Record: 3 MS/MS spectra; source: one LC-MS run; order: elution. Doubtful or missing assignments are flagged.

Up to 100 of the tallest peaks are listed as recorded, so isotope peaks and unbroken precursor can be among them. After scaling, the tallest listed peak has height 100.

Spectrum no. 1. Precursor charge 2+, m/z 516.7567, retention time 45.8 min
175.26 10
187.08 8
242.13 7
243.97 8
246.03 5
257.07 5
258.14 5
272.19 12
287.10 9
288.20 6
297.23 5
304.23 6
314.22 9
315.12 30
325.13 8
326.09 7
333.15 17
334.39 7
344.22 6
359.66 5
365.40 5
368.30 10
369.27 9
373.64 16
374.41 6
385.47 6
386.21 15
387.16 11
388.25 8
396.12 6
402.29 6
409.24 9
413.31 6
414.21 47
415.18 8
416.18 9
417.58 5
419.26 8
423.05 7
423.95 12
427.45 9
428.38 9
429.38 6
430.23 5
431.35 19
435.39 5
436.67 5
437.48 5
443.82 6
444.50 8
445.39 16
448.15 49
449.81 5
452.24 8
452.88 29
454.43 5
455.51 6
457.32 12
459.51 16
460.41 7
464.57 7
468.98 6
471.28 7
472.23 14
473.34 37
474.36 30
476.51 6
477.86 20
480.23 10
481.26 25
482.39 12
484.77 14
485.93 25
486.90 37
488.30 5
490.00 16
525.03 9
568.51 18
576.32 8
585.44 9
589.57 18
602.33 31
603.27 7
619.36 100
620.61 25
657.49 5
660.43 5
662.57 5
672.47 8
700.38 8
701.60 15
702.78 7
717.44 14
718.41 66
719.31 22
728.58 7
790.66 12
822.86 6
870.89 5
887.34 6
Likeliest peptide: GADAVK[Carbamyl]DSAR (90%)
Fragment assignments: 175.26 y1 | 333.15 y3 | 448.15 y4 | 619.36 y5 | 718.41 y6 | 452.88 y8++ | 243.97 b3 | 315.12 b4 | 414.21 b5 | 585.44 b6 | 602.33 y5-NH3 | 396.12 b5-H2O | 287.10 a4 | 700.38 b7 or y6-H2O | 415.18 b5 isotope | 603.27 y5-NH3 isotope | 719.31 y6 isotope

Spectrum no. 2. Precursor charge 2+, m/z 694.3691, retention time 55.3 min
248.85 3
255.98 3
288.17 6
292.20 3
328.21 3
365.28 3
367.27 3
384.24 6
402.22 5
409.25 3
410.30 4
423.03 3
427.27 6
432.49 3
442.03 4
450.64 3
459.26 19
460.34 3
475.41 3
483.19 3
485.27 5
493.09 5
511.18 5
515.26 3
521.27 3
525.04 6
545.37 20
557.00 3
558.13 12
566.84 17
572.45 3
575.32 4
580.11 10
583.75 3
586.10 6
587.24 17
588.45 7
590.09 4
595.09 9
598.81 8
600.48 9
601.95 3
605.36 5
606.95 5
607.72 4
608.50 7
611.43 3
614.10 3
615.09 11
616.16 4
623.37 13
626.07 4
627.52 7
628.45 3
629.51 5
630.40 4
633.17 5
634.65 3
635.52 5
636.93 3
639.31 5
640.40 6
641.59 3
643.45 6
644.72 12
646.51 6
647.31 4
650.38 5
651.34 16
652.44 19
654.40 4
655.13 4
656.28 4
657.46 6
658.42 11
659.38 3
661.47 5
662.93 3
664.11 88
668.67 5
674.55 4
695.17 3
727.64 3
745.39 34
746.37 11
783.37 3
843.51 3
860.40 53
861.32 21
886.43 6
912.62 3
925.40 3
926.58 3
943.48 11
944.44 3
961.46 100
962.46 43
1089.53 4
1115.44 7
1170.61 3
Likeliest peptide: VGVK[Carbamyl]TDASQGNIR (45%); else [Carbamyl]-VGVKTDASQGNIR (45%)
Too few site-determining ions to place the modification firmly.
Fragment assignments (best match): 288.17 y2 | 402.22 y3 | 459.26 y4 | 587.24 y5 | 745.39 y7 | 860.40 y8 | 961.46 y9 | 566.84 y10++ | 644.72 y12++ | 427.27 b4 | 384.24 y3-H2O | 943.48 y9-H2O | 409.25 b4-H2O | 410.30 b4-NH3 | 511.18 b5-NH3 | 783.37 b8-H2O | 460.34 y4 isotope | 746.37 y7 isotope | 861.32 y8 isotope | 962.46 y9 isotope

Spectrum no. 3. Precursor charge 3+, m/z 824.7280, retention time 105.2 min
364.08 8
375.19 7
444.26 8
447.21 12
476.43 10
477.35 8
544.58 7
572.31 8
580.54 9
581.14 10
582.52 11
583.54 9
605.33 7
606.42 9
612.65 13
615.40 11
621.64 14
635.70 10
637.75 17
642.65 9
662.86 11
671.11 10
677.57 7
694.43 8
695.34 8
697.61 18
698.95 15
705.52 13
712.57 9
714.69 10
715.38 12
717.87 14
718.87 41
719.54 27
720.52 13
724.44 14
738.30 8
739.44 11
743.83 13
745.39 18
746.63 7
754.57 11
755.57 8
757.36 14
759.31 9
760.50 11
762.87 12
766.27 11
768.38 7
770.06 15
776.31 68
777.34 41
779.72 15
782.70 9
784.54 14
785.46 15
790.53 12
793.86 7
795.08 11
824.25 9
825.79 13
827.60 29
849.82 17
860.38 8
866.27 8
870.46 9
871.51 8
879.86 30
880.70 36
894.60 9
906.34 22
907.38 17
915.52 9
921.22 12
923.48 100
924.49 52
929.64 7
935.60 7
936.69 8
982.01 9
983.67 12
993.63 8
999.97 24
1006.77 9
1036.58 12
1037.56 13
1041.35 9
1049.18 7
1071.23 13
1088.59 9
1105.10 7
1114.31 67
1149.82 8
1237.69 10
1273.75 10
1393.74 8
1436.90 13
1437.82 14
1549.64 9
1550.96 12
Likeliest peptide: DAQEK[Carbamyl]VLPYADYIFGNETEAR (70%); else [Carbamyl]-DAQEKVLPYADYIFGNETEAR (10%); else another sequence or form (20%)
Too few site-determining ions to place the modification firmly.
Fragment assignments (best match): 375.19 y3 | 476.43 y4 | 605.33 y5 | 776.31 y7 | 923.48 y8 | 1036.58 y9 | 879.86 y15++ | 929.64 y16++ | 444.26 b4 | 615.40 b5 | 827.60 b7 | 544.58 b9++ | 1273.75 b11 | 718.87 b12++ | 1549.64 b13 | 1114.31 b19++ | 1149.82 b20++ | 759.31 y7-NH3 | 1105.10 b19-H2O++ | 777.34 y7 isotope

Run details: Species listed for the study: Triticum aestivum and [Pennisetum] glaucum subsp. monodii. Proteolysis was carried out with trypsin. Spectra were acquired by CID fragmentation; the instrument was LTQ Orbitrap Elite. Expect fragment mass errors of up to 0.5 m/z.